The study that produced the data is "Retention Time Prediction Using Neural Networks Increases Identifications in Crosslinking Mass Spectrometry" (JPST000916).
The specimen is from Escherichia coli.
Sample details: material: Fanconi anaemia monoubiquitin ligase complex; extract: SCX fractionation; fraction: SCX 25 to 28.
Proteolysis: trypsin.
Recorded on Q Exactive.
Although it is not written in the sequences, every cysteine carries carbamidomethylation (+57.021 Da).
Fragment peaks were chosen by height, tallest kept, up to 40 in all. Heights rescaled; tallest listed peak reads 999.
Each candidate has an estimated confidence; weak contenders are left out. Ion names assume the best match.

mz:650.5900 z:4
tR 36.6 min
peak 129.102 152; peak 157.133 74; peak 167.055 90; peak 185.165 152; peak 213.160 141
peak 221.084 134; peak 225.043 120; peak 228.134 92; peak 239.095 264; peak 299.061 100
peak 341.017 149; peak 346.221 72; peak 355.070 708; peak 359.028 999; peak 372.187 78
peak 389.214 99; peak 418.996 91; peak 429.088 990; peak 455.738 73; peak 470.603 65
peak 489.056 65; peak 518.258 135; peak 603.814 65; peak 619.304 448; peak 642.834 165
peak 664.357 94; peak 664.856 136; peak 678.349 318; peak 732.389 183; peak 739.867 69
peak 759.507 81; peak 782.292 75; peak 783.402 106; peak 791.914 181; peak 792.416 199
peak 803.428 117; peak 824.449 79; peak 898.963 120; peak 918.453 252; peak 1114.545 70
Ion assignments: 619.30: y5 | 678.35: b13^2+ | 918.45: y8 | 792.42: b15^2+ 13C | 732.39: y6 | 791.91: b15^2+ | 642.83: b12^2+ | 185.17: a2 | 129.10: y1-H2O | 213.16: b2 | 518.26: y4 | 898.96: b17^2+ | 803.43: y7 | 783.40: b15-NH3^2+ | 389.21: y3 | 372.19: b6^2+ | 1114.55: b10
Ranking:
* LVYEHTAKGDVAALNVDALTENQK (99%)
Modifications: none
Chemical formula: C113H183N31O39
Calculated monoisotopic mass: 2598.3289 Da
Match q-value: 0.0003
Protein: Leucine--tRNA ligase (leuS, P07813)
Order not shown by the fragments: L1-V2, Y3-T6, A7-D10, V11-A12, L14-N15, N22-K24